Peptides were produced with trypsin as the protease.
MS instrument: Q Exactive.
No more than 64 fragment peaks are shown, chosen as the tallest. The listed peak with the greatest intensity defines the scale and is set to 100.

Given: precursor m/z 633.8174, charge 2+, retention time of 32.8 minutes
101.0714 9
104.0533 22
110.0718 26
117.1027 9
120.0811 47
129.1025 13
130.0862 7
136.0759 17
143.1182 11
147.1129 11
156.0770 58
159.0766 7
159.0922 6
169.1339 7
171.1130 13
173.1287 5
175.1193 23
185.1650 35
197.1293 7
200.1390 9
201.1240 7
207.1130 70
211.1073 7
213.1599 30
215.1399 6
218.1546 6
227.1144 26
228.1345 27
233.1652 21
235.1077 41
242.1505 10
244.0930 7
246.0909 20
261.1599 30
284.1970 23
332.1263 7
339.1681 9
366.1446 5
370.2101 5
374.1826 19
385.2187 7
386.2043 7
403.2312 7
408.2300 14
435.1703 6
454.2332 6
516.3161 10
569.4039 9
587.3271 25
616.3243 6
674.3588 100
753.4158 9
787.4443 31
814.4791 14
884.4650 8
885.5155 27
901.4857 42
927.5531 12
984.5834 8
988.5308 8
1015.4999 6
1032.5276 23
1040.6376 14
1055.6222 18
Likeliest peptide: SFMNISGNQIR (confidence 99%)
Mods: none; Theoretical neutral mass: 1265.6187 Da; Precursor mass error: +1.3 ppm; Share of listed intensity explained: 40%; Precursor neutral mass: 1265.620 Da
Fragment ions: imm Q at 101.0714; imm M at 104.0533; imm F at 120.0811; y1 at 175.1193; a2 at 207.1130; b2 at 235.1077; b3 at 366.1446; y7-H2O^2 at 385.2187; y5 at 587.3271; y6 at 674.3588; y7 at 787.4443; y8-NH3 at 884.4650; y8 at 901.4857; y9-NH3 at 1015.4999; y9 at 1032.5276
Probable co-eluting peptide: LVAVAGQILQQK/2 at m/z 634.39, with y1 at 147.1129; b2 at 213.1599; b3 at 284.1970; y3 at 403.2312; y4 at 516.3161; y7 at 814.4791; y8 at 885.5155; y9 at 984.5834; y10 at 1055.6222